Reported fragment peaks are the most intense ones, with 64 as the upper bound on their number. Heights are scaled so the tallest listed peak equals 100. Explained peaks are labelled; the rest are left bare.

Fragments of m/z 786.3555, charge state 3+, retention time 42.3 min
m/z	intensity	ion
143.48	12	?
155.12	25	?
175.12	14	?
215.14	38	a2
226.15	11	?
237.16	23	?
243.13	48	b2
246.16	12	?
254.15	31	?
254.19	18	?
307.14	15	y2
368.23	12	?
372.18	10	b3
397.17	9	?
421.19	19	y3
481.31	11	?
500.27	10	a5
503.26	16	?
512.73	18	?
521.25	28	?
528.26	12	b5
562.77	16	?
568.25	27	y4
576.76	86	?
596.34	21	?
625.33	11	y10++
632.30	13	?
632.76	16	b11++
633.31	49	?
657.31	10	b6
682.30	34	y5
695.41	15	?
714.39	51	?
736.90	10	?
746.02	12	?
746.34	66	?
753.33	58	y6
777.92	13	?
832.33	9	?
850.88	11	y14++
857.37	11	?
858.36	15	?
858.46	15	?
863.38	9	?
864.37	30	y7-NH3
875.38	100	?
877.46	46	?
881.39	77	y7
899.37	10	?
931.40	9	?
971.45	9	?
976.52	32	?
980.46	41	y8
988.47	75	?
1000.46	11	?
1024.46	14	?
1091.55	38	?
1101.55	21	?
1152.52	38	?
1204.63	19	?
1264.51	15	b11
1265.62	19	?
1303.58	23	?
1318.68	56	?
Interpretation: IEEGVENADC[Trioxidation]RIVQANFNC[Carbamidomethyl]K
Probability: 0.85
Formula: C95H153N29O37S2 | Matched intensity: 29% | Cleavages seen: 13 of 19 | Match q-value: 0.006 | Precursor neutral mass: 2356.045 Da | Order taken from the database: I1-E2, G4-V5, N7-C10, C19-K20

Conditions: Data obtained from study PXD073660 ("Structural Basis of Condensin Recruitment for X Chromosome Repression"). organism=Caenorhabditis elegans. The sample: treatment: BS3 cross-linking; dose: 0.5 mM BS3; extract: in-gel trypsin digest of cross-linked bands. Proteolytic enzyme: trypsin. Instrument for these spectra: Orbitrap Ascend.